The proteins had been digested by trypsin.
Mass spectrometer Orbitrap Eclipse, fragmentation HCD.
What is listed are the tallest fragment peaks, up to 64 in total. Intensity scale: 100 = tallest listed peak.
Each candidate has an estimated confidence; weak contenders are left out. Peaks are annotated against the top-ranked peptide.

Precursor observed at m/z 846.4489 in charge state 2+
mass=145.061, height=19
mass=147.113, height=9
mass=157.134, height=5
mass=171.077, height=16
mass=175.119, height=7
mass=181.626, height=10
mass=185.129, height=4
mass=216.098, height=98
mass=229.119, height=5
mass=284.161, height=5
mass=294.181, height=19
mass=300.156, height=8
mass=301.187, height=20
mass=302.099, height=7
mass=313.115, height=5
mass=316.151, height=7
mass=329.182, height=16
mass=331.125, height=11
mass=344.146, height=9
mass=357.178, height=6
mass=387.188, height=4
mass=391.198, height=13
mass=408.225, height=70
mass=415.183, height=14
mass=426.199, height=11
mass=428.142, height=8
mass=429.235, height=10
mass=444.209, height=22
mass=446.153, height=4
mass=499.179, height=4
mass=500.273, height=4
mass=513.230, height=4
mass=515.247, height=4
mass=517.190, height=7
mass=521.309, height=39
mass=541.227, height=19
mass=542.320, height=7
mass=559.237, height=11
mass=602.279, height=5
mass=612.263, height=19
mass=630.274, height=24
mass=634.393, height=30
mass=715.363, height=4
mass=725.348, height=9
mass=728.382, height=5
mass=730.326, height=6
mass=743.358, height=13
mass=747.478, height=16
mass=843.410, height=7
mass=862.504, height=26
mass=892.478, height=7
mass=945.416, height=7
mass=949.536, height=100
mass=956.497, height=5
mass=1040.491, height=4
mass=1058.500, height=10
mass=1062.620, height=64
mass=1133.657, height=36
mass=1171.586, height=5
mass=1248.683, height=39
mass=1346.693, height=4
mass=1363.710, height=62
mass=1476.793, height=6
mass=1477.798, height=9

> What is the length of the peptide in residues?
It contains 16 residues.

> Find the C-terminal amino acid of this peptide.
It is lysine (K).

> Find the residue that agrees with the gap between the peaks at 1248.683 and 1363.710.
Subtraction gives 115.027, which matches the residue mass of aspartate (D) (115.027).

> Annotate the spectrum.
ion	m/z
y(1) +K	147.11
y(2) +F	294.18
y(3) +N	408.23
y(4) +I	521.31
y(5) +L	634.39
y(6) +I	747.48
y(7) +D	862.50
y(8) +S	949.54
y(9) +L	1062.62
y(10) +A	1133.66
y(11) +D	1248.68
y(12) +D	1363.71
y(13) +L	1476.79
b(2) +SG	145.06
b(3) +A	216.10
b(4) +L	329.18
b(5) +D	444.21
b(6) +D	559.24
b(7) +A	630.27
b(8) +L	743.36
b(10) +SD	945.42
b(11) +I	1058.50
b(12) +L	1171.59
y(3)-17	391.20
y(12)-17	1346.69
b(5)-18	426.20
b(6)-18	541.23
b(7)-18	612.26
b(8)-18	725.35
b(11)-18	1040.49
a(4)	301.19
a(7)	602.28
a(8)	715.36
AL-28 internal	157.13
AL internal	185.13
LD internal	229.12
ALD internal	300.16
DDA internal	302.10
LSD internal	316.15
LDD internal	344.15
GALD internal	357.18
DALS internal	387.19
ALDD internal	415.18
LSDI internal	429.24
y(13) isotope	1477.80

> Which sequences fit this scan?
SGALDDALSDILINFK, 0.99